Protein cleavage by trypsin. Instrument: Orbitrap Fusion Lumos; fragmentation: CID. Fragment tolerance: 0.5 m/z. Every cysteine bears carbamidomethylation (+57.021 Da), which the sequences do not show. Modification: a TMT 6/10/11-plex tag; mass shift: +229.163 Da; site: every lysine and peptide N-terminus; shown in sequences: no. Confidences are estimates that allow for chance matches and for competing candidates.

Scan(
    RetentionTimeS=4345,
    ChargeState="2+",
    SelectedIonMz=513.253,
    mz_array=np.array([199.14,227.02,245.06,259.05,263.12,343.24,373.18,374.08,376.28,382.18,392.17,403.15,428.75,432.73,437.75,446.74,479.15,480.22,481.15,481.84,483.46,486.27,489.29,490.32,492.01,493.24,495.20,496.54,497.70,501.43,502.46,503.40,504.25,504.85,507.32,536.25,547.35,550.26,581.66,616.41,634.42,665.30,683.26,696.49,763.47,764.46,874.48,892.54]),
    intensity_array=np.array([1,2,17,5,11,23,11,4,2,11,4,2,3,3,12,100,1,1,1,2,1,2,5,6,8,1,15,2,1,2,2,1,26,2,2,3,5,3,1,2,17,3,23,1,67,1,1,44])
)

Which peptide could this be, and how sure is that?
- IFGSEED, 99%

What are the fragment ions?
y2 +ED = 263.12; y3 +E = 392.17; y5 +GS = 536.25; y6 +F = 683.26; b1 +I = 343.24; b2 +F = 490.32; b3 +G = 547.35; b4 +S = 634.42; b5 +E = 763.47; b6 +E = 892.54; y2-H2O = 245.06; y6-H2O = 665.30; precursor-H2O++ = 504.25; b5 M+1 = 764.46

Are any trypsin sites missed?
Missed cleavages: none.

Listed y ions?
y2, y3, y5 and y6.

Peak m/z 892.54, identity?
It is b6 at m/z 892.54: the first 6 residues (IFGSEE), charge 1+.

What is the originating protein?
Rho GTPase-activating protein 15 (ARHGAP15, Q53QZ3), residues 469 to 475.